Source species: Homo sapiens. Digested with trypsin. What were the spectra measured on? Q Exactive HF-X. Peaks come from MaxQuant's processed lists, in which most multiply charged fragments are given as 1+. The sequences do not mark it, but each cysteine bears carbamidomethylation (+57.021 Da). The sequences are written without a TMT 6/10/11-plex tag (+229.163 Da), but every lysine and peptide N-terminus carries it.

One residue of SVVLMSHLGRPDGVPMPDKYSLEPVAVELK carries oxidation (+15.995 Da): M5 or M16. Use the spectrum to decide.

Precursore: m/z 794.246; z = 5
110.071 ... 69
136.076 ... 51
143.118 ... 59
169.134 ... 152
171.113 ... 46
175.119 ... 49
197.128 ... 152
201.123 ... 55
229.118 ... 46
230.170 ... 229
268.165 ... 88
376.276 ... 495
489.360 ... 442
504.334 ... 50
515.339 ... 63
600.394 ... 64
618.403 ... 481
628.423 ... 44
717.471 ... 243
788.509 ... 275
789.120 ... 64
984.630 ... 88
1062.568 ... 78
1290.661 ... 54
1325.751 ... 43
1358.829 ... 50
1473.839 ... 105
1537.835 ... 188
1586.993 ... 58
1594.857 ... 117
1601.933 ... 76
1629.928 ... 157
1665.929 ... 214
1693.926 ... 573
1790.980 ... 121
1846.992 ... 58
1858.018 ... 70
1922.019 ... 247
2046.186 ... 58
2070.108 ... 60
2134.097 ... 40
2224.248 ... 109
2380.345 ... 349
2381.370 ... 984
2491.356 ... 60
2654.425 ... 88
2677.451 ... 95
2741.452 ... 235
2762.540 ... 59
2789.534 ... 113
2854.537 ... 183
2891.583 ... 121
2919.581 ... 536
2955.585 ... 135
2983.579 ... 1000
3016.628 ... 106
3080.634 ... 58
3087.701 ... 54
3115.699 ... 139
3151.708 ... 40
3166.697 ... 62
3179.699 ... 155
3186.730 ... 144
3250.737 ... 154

The evidence from b12 at 1537.835, b14 at 1693.926 and b15 at 1790.980 fits M5 and not M16. The modification is on M5: SVVLM(ox)SHLGRPDGVPMPDKYSLEPVAVELK.

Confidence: 0.99
Peaks accounted for: y1 = 376.276 | y2 = 489.360 | y3 = 618.403 | y4 = 717.471 | y5 = 788.509 | y7 = 984.630 | y14 = 2046.186 | b3 = 515.339 | b4 = 628.423 | b10 = 1325.751 | b12 = 1537.835 | b13 = 1594.857 | b14 = 1693.926 | b15 = 1790.980 | b16 = 1922.019 | b18 = 2134.097 | b19 = 2491.356 | b20 = 2654.425 | b21 = 2741.452 | b22 = 2854.537 | b23 = 2983.579 | b24 = 3080.634 | b25 = 3179.699 | b26 = 3250.737 | y3-H2O = 600.394 | y24-H2O = 3087.701 | b12-CH4SO = 1473.839 | b14-CH4SO = 1629.928 | b16-CH4SO = 1858.018 | b18-CH4SO = 2070.108 | b21-CH4SO = 2677.451 | b23-CH4SO = 2919.581 | b24-CH4SO = 3016.628 | b25-CH4SO = 3115.699 | b26-CH4SO = 3186.730 | a14 = 1665.929 | a23 = 2955.585 | a25 = 3151.708 | internal LG-CO = 143.118 | internal VP-CO = 169.134 | internal LG = 171.113 | internal VP = 197.128 | internal SL = 201.123 | internal VE = 229.118 | internal PVA = 268.165 | Imm-H = 110.071 | Imm-Y = 136.076 | cleaved tag = 230.170